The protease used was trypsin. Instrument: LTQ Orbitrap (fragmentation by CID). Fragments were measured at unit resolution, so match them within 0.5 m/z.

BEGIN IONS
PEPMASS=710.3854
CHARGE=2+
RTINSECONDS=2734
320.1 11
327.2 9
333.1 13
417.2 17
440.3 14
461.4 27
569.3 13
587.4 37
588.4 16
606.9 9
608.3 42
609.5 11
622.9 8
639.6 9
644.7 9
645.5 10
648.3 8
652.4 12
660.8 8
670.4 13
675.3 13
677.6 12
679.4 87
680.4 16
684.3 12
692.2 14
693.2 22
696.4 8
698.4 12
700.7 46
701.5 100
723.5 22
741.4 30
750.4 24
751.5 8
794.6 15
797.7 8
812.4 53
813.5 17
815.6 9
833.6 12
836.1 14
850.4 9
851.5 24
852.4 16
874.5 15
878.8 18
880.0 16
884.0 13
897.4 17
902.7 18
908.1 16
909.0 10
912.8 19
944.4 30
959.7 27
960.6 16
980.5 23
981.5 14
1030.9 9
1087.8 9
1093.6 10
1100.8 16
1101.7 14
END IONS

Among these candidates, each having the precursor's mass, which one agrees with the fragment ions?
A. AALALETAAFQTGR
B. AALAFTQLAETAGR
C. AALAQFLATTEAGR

The answer is AALALETAAFQTGR, option A.

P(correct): 0.99
Fragment ions:
b4: 327.2
y3: 333.1
b5: 440.3
y4: 461.4
b6: 569.3
y5: 608.3
y5 iso1: 609.5
y12 2+: 639.6
b7-H2O: 652.4
b7: 670.4
y6: 679.4
y6 iso1: 680.4
precursor-H2O 2+: 701.5
b8: 741.4
y7: 750.4
y7 iso1: 751.5
b9: 812.4
b9 iso1: 813.5
y8: 851.5
y8 iso1: 852.4
b10: 959.7
b10 iso1: 960.6
y9: 980.5
y9 iso1: 981.5
y10: 1093.6